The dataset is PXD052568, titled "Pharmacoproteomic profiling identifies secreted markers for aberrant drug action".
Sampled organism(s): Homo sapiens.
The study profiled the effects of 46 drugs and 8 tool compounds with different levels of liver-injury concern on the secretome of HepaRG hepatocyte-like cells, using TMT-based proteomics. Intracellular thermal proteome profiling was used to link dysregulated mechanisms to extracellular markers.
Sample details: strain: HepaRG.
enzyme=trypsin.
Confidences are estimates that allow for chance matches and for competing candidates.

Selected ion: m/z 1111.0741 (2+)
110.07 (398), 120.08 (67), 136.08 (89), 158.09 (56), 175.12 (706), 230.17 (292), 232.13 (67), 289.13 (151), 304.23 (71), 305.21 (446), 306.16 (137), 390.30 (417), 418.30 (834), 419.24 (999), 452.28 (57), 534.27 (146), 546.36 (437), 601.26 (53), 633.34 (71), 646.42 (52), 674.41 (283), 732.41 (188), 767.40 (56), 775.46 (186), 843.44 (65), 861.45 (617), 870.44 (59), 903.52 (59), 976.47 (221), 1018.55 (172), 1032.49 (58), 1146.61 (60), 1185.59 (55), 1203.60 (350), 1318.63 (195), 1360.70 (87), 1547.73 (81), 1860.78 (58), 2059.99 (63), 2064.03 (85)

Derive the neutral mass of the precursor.
Evaluating 2 × (m/z − 1.00728) gives 2220.134 Da.

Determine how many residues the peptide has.
Residue count: 16.

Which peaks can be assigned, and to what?
175.12 -> y1; 306.16 -> y2; 419.24 -> y3; 534.27 -> y4; 633.34 -> y5; 732.41 -> y6; 861.45 -> y7; 976.47 -> y8; 1203.60 -> y10; 1318.63 -> y11; 1547.73 -> y13; 418.30 -> b1; 546.36 -> b2; 674.41 -> b3; 775.46 -> b4; 903.52 -> b5; 1018.55 -> b6; 1146.61 -> b7; 1360.70 -> b9; 158.09 -> y1-17; 289.13 -> y2-17; 843.44 -> y7-18; 1185.59 -> y10-18; 390.30 -> a1; 646.42 -> a3; 305.21 -> cleaved tag

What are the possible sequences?
(tmtpro)-LQQTQN(deam)QVDEVVDIMR [very strong]

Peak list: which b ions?
b1, b2, b3, b4, b5, b6, b7 and b9.

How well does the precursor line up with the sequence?
The calculated m/z comes out at 1111.0763, for an error of -2.0 ppm.

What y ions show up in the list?
y1, y2, y3, y4, y5, y6, y7, y8, y10, y11 and y13.

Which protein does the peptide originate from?
Vesicle-associated membrane protein 3 (VAMP3, Q15836), residues 15 to 30.